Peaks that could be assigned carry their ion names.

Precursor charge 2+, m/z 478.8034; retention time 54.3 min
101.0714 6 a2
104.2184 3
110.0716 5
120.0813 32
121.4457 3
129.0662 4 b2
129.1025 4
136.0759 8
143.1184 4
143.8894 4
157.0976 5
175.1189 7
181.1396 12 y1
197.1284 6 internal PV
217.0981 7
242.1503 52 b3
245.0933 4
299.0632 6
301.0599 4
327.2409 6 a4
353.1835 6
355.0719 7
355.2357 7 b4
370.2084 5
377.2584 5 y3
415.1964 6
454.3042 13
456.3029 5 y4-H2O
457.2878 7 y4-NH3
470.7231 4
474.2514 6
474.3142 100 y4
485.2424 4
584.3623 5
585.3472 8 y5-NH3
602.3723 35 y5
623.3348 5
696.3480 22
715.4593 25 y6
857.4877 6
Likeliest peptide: AGLLQPPVR[Label:13C(6)] (confidence 0.99)
Formula: C37[13C]6H75N13O11
Calculated mass: 955.5910 Da
Precursor error: +1.3 ppm
Explained intensity: 60%
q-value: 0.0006
Taxon: Homo sapiens
Order not fixed by the main ion series: A1-G2, P7-V8

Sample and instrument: Organism of origin: Homo sapiens. Conditions of this sample: strain: MKN-45; material: cells; health: stomach cancer; fraction: fraction 7. Protease for the digest: trypsin. The peptide ions were fragmented by HCD; the mass spectrometer was Q Exactive.